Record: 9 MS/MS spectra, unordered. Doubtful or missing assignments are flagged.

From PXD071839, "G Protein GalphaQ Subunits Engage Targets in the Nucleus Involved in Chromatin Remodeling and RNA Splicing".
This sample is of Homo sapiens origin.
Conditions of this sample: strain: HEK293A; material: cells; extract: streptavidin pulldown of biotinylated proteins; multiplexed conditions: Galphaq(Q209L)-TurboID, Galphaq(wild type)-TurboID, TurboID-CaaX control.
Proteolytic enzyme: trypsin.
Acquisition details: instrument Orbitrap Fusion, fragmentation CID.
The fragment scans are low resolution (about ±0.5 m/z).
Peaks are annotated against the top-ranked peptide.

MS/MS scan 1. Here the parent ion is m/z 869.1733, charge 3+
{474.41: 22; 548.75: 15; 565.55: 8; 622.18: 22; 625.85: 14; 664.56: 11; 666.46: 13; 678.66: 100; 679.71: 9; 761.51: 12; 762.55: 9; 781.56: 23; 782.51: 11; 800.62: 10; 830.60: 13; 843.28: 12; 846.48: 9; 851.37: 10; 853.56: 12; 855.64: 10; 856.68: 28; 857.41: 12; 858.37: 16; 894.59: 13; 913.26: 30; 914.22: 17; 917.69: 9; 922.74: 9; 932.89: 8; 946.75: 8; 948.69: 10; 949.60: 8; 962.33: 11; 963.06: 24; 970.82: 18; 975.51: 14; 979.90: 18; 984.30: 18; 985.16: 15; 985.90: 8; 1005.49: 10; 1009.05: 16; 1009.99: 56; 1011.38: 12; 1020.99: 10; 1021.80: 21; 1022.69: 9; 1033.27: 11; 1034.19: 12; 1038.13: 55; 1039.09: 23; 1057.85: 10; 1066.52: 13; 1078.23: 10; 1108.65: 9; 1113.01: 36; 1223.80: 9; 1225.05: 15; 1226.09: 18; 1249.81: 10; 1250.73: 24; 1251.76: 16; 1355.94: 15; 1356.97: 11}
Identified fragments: 565.55 (y2), 622.18 (b5^2), 625.85 (y8^2), 666.46 (y3), 678.66 (b6^2), 781.56 (y4), 782.51 (y4+i), 856.68 (b9^2), 894.59 (y5), 913.26 (b10^2), 970.82 (b11^2), 1078.23 (b13^2), 1250.73 (y8), 1251.76 (y8+i), 1355.94 (b6), 1356.97 (b6+i)
Likeliest peptide: (+304.21)-K(+304.21)PFNFLPMQIN(+0.98)TNK(+304.21) [very high, 98%]
Protein match: Pericentriolar material 1 protein (PCM1, Q15154)
Residues: 139-152
Protein's organism: Homo sapiens
Measured neutral mass: 2604.498 Da

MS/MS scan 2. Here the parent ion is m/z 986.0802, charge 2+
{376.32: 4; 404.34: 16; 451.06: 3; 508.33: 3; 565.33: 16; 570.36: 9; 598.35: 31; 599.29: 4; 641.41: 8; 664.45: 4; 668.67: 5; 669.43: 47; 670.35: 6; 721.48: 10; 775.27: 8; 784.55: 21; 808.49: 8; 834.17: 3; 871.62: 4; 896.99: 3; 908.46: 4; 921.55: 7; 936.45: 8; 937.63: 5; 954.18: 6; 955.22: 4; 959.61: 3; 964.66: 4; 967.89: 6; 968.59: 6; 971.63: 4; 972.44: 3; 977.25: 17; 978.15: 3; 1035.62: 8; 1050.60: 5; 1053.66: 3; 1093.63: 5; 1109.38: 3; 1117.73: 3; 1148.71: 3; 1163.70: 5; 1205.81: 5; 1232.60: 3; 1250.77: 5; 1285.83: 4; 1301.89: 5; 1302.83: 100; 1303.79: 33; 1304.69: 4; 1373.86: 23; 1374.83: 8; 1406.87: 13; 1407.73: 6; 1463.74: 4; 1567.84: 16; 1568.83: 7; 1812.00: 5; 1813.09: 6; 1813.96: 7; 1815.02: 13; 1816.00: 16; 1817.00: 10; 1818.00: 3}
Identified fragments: 376.32 (a1), 404.34 (b1), 508.33 (y2), 565.33 (y3), 570.36 (a2), 598.35 (b2), 599.29 (b2+i), 641.41 (a3), 664.45 (y4), 669.43 (b3), 670.35 (b3+i), 721.48 (y5), 784.55 (y13^2), 808.49 (y6), 921.55 (y7), 936.45 (b6), 937.63 (b6+i), 977.25 (precursor-H2O^2), 1035.62 (y8), 1050.60 (b7), 1148.71 (y9), 1163.70 (b8), 1205.81 (y10), 1250.77 (b9), 1285.83 (y11-NH3), 1302.83 (y11), 1303.79 (y11+i), 1373.86 (y12), 1374.83 (y12+i), 1406.87 (b11), 1407.73 (b11+i), 1463.74 (b12), 1567.84 (y13), 1568.83 (y13+i)
Likeliest peptide: (+304.21)-VH(+57.02)APGLNLSGVGGK(+304.21) [high, 90%]
Protein match: Neuroblast differentiation-associated protein AHNAK (AHNAK, Q09666)
Residues: 5324-5337
Protein's organism: Homo sapiens
Measured neutral mass: 1970.146 Da

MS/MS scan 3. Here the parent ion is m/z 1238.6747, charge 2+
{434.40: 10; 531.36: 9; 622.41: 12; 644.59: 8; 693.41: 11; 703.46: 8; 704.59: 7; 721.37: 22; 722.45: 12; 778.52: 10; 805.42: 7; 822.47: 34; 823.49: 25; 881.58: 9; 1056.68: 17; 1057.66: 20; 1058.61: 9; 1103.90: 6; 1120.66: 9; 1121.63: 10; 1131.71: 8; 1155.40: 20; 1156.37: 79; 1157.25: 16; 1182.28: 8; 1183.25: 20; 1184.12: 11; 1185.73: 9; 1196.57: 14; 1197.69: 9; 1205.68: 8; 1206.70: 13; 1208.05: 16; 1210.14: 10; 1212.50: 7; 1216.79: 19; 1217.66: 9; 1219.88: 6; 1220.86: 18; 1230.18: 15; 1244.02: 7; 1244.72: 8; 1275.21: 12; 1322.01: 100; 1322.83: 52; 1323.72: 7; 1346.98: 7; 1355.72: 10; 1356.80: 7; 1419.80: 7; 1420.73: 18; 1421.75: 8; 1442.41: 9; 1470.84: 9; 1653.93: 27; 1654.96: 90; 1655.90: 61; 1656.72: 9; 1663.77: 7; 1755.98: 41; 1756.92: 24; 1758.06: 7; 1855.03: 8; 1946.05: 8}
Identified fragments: 434.40 (b1), 531.36 (y5), 622.41 (b3), 644.59 (y6), 693.41 (a4), 703.46 (b4-H2O), 721.37 (b4), 722.45 (b4+i), 805.42 (b5-NH3), 822.47 (b5), 1056.68 (y11), 1121.63 (b8), 1206.70 (a9), 1216.79 (b9-H2O), 1355.72 (y13), 1356.80 (y13+i), 1420.73 (b10), 1421.75 (b10+i), 1470.84 (y14), 1654.96 (y16), 1655.90 (y16+i), 1755.98 (y17), 1756.92 (y17+i), 1855.03 (y18), 1946.05 (b16)
Likeliest peptide: (+304.21)-ETSVTPSN(+0.98)LWGGQGLLGVSIR [low, 55%]; alternatively (+304.21)-ETSVTPSNLWGGQ(+0.98)GLLGVSIR [very low, 25%]
Measured neutral mass: 2475.335 Da

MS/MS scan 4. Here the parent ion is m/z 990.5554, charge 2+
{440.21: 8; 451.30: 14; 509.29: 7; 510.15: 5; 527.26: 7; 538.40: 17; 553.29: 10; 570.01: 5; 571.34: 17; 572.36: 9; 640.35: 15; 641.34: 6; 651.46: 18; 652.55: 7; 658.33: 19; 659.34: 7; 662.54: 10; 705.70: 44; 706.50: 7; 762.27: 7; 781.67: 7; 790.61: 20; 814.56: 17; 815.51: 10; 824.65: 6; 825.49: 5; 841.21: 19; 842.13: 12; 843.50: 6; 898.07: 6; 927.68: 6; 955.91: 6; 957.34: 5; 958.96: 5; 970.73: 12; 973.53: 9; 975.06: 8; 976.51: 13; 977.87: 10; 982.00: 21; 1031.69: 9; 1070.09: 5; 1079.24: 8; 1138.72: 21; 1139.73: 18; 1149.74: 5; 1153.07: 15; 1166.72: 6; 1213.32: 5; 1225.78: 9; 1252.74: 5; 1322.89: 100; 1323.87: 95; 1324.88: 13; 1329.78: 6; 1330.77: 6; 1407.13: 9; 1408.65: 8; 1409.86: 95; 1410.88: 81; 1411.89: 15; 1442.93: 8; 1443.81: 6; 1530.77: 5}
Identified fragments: 440.21 (b5-H2O), 451.30 (y1), 538.40 (y2), 553.29 (b6-H2O), 571.34 (b6), 640.35 (b7-H2O), 651.46 (y3), 652.55 (y3+i), 658.33 (b7), 659.34 (b7+i), 705.70 (y10^2), 790.61 (y12^2), 814.56 (y4), 815.51 (y4+i), 841.21 (y13^2), 927.68 (y5), 1138.72 (y7), 1139.73 (y7+i), 1149.74 (b12-NH3), 1166.72 (b12), 1225.78 (y8), 1322.89 (y9), 1323.87 (y9+i), 1329.78 (b13), 1330.77 (b13+i), 1409.86 (y10), 1410.88 (y10+i), 1442.93 (b14), 1443.81 (b14+i)
Likeliest peptide: ADLTGISPSPNLYLSK(+304.21) [very high, 99%]
Protein match: Serpin B12 (SERPINB12, Q96P63)
Residues: 328-343
Protein's organism: Homo sapiens
Measured neutral mass: 1979.096 Da

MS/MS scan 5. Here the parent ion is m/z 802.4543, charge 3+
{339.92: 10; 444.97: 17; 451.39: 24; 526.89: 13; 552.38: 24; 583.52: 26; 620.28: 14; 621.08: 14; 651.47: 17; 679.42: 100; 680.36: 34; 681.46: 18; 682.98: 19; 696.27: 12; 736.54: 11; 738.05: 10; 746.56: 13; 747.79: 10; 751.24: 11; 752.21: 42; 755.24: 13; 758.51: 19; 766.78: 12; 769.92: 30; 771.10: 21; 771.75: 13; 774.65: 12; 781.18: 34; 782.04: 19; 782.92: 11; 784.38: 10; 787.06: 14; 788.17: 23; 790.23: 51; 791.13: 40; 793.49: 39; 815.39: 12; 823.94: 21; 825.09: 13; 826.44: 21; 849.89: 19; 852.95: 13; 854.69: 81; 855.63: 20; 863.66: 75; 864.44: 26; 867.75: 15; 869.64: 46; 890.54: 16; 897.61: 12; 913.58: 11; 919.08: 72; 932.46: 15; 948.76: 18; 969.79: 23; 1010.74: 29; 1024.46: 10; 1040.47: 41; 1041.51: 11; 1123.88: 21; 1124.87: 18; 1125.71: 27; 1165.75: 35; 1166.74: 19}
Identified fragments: 451.39 (y1), 526.89 (b6^2), 583.52 (b7^2), 620.28 (y8^2), 679.42 (y3), 680.36 (y3+i), 696.27 (b9^2), 746.56 (b10^2), 781.18 (b11-H2O^2), 790.23 (b11^2), 826.44 (y4), 854.69 (b12-H2O^2), 863.66 (b12^2), 913.58 (y5), 1165.75 (b7), 1166.74 (b7+i)
Likeliest peptide: (+304.21)-YRDTVLLPQTSFPMK(+304.21) via the M+1 peak [high, 85%]
Protein match: Isoleucine--tRNA ligase, mitochondrial (IARS2, Q9NSE4)
Residues: 60-74
Protein's organism: Homo sapiens
Measured neutral mass: 2404.341 Da (M+1 peak)

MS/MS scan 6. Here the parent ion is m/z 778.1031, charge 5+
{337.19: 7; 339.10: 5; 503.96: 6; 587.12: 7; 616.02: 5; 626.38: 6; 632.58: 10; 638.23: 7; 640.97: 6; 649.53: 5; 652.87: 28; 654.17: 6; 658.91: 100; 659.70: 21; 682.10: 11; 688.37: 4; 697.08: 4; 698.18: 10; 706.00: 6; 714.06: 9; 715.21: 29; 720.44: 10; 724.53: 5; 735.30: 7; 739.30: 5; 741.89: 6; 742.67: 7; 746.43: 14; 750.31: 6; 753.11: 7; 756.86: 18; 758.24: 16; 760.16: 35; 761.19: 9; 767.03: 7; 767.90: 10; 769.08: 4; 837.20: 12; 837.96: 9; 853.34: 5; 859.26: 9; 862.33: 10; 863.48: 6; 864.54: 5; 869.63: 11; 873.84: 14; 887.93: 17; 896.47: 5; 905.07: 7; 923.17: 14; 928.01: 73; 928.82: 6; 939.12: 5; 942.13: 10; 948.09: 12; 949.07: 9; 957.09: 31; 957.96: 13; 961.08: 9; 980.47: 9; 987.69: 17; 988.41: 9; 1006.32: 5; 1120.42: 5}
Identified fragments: 339.10 (y2), 758.24 (b18^3), 862.33 (y8), 863.48 (y8+i), 869.63 (b21^3), 957.09 (y20^2), 961.08 (b24^3), 987.69 (b14^2), 988.41 (y10-H2O), 1006.32 (y10), 1120.42 (y12)
Likeliest peptide: (+304.21)-SHC(+57.02)HRPQSSGC(+57.02)C(+57.02)SQPSGGSSC(+57.02)C(+57.02)GGGSGQHSGGC(+57.02)C(+57.02) via the M+1 peak [moderate, 80%]; alternatively (+304.21)-SHC(+57.02)HRPQSSGC(+57.02)C(+57.02)SQ(+0.98)PSGGSSC(+57.02)C(+57.02)GGGSGQHSGGC(+57.02)C(+57.02) [very low, 5%]
Measured neutral mass: 3885.479 Da (M+1 peak)

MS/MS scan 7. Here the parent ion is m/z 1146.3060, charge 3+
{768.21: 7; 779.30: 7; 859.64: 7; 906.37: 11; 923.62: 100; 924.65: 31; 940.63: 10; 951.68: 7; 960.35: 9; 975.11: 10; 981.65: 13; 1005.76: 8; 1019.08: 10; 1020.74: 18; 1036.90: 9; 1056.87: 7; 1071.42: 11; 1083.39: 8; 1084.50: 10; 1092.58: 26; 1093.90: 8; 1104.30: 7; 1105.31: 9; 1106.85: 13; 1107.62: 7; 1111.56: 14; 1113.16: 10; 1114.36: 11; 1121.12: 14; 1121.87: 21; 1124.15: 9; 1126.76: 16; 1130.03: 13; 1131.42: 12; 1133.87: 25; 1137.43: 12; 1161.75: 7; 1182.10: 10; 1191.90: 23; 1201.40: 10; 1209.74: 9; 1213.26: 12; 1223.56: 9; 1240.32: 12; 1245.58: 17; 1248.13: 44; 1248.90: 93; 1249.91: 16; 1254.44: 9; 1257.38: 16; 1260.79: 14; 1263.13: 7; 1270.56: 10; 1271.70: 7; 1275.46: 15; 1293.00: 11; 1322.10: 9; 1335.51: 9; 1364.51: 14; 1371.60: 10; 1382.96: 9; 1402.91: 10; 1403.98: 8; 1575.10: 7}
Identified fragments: 923.62 (y5), 924.65 (y5+i), 940.63 (b15^2), 1020.74 (b6), 1036.90 (y6), 1071.42 (b18^2), 1121.87 (b7), 1191.90 (b21-H2O^2 or y8-NH3), 1248.13 (b22-H2O^2), 1257.38 (b22^2), 1382.96 (y10), 1402.91 (b10), 1403.98 (b10+i), 1575.10 (b12)
Likeliest peptide: (+304.21)-FLWGIVTPLATAFGTSSSSATLPLMMK(+304.21) via the M+1 peak [high, 90%]
Protein match: Neutral amino acid transporter B(0) (SLC1A5, Q15758)
Residues: 336-362
Protein's organism: Homo sapiens
Measured neutral mass: 3435.896 Da (M+1 peak)

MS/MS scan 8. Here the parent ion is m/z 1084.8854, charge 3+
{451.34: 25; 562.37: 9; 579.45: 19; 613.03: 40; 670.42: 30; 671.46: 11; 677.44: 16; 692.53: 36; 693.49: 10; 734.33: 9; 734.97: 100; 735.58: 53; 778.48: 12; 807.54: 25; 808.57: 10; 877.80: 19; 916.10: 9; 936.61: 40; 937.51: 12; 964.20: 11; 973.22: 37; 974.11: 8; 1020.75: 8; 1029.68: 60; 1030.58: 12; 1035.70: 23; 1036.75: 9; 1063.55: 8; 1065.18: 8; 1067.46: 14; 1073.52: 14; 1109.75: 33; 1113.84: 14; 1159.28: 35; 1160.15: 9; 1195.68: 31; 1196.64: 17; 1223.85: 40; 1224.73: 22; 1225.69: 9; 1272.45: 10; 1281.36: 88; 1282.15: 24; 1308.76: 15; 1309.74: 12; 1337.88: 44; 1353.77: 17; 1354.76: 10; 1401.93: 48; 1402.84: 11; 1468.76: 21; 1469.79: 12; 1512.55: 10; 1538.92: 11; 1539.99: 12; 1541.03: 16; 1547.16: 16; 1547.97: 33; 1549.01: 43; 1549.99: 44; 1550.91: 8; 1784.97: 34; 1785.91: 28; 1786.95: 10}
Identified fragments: 451.34 (y1), 562.37 (y2-NH3), 579.45 (y2), 613.03 (b5^2), 677.44 (b6^2), 692.53 (y3), 693.49 (y3+i), 734.97 (b7^2), 778.48 (b8^2), 807.54 (y4), 808.57 (y4+i), 916.10 (b11^2), 936.61 (y5), 937.51 (y5+i), 964.20 (b12-H2O^2), 973.22 (b12^2), 1020.75 (b13-H2O^2), 1029.68 (b13^2), 1035.70 (y6), 1036.75 (y6+i), 1063.55 (y16-H2O^2), 1109.75 (b4 or b14^2), 1159.28 (b15^2), 1195.68 (y7), 1196.64 (y7+i), 1223.85 (b16^2), 1281.36 (b17^2), 1308.76 (y8), 1309.74 (y8+i), 1337.88 (b18^2), 1353.77 (b6), 1354.76 (b6+i), 1401.93 (b19^2), 1468.76 (b7), 1469.79 (b7+i), 1784.97 (y13), 1785.91 (y13+i)
Likeliest peptide: (+304.21)-K(+304.21)ENEDEN(+0.98)SSSTNLC(+57.02)VEDLQK(+304.21) [moderate, 70%]; alternatively (+304.21)-K(+304.21)EN(+0.98)EDENSSSTNLC(+57.02)VEDLQK(+304.21) [very low, 25%]
Protein match: Lymphoid-specific helicase (HELLS, Q9NRZ9)
Residues: 156-175
Protein's organism: Homo sapiens
Measured neutral mass: 3251.634 Da

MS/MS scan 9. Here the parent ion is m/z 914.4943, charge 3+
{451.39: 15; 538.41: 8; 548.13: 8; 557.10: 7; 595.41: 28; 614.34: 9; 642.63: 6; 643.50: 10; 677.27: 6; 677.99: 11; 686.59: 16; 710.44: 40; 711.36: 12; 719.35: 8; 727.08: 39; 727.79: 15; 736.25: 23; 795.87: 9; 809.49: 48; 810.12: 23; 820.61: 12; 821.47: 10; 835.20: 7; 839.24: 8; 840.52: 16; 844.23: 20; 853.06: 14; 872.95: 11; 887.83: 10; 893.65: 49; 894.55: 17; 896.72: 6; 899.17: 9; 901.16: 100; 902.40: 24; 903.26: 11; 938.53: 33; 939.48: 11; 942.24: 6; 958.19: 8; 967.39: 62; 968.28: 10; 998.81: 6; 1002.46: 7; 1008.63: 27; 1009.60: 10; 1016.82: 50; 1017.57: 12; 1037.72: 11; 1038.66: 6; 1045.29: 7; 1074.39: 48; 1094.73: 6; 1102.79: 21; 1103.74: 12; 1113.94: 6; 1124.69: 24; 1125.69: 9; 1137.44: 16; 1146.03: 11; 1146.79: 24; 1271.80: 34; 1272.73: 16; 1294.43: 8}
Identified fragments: 451.39 (y1), 538.41 (y2), 557.10 (b8^2), 595.41 (y3), 614.34 (b9^2 or a3), 686.59 (b11^2), 710.44 (y4), 711.36 (y4+i), 727.08 (b12-H2O^2), 736.25 (b12^2), 809.49 (y5), 840.52 (b5), 853.06 (b14^2), 893.65 (b15-H2O^2 or b6-H2O), 938.53 (y6), 939.48 (y6+i), 958.19 (b16-H2O^2), 967.39 (b16^2), 998.81 (b7), 1016.82 (b17^2), 1037.72 (y7), 1038.66 (y7+i), 1074.39 (b18^2), 1094.73 (b8-H2O), 1102.79 (b19^2), 1124.69 (y8), 1125.69 (y8+i), 1146.03 (b20^2), 1271.80 (y9), 1272.73 (y9+i)
Likeliest peptide: (+304.21)-VHTVVASNN(+0.98)GSVFSVEVDGSK(+304.21) [moderate, 80%]; alternatively (+304.21)-VHTVVASN(+0.98)NGSVFSVEVDGSK(+304.21) [very low, 15%]
Protein match: Propionyl-CoA carboxylase alpha chain, mitochondrial (PCCA, P05165)
Residues: 569-589
Protein's organism: Homo sapiens
Measured neutral mass: 2740.461 Da